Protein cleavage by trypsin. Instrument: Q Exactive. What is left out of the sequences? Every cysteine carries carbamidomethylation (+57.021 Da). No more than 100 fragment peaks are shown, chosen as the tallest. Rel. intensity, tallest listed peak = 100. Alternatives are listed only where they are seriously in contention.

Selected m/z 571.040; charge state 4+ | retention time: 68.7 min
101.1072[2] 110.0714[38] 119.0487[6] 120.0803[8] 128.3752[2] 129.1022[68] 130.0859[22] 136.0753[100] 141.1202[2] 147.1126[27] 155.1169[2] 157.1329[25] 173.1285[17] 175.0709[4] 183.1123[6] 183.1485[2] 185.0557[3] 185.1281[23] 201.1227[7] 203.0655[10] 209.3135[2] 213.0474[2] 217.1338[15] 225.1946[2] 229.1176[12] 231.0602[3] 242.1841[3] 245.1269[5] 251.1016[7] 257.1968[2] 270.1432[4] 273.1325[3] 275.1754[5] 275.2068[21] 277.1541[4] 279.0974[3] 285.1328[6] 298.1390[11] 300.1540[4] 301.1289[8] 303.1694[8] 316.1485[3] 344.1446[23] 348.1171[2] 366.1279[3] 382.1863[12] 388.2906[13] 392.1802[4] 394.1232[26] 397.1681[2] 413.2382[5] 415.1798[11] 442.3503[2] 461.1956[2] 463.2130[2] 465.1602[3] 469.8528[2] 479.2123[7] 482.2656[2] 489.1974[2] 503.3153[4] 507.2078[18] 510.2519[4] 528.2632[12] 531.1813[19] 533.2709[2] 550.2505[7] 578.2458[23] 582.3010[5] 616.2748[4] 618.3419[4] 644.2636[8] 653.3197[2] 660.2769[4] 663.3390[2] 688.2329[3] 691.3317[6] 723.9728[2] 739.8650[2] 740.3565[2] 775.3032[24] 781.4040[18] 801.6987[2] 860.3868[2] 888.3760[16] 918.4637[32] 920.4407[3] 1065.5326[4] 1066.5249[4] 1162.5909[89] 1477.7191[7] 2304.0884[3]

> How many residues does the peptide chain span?
Number of residues: 19.

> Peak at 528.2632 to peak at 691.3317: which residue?
The observed gap, 163.0685, agrees with the residue mass of tyrosine (Y), 163.0633.

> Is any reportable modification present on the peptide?
No, there is none to report.

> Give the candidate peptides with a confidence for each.
LAIDDYIDSIPFHYDDIKK (98%)

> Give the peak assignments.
{"101.11": "immonium K", "110.07": "immonium H", "120.08": "immonium F", "129.10": "y1-H2O", "130.09": "y1-NH3", "136.08": "immonium Y", "147.11": "y1", "157.13": "a2", "173.13": "int SI-CO", "175.07": "int DS-CO", "183.11": "int SI-H2O", "185.06": "int DS-H2O", "185.13": "b2", "201.12": "int SI", "203.07": "int DS", "217.13": "int PF-CO", "229.12": "int ID", "231.06": "int DD", "242.18": "int IK", "245.13": "int PF", "251.10": "int DY-CO", "257.20": "y2-H2O", "273.13": "int HY-CO", "275.21": "y2", "277.15": "int YI", "279.10": "int DY", "285.13": "int FH", "298.14": "int IDS-H2O", "300.15": "int AID", "301.13": "int HY", "316.15": "int IDS", "344.14": "int IDD", "382.19": "int PFH", "388.29": "y3", "392.18": "int DYI", "394.12": "int DDY", "413.24": "b4", "415.18": "int AIDD", "479.21": "int YIDS", "503.32": "y4", "507.21": "int IDDY", "510.25": "b5-H2O", "528.26": "b5", "531.18": "int HYDD", "533.27": "y8++", "618.34": "y5", "660.28": "int PFHYD", "691.33": "b6", "775.30": "int PFHYDD", "781.40": "y6", "918.46": "y7", "1065.53": "y8", "1162.59": "y9", "1477.72": "y12"}

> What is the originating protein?
Lipoprotein (HMPREF9195_00358, A0AA87NT64, Treponema medium), residues 169 to 187.

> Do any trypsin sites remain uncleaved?
1: after K18.

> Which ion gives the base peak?
You are looking at immonium Y at m/z 136.0753, which corresponds to the immonium ion of tyrosine.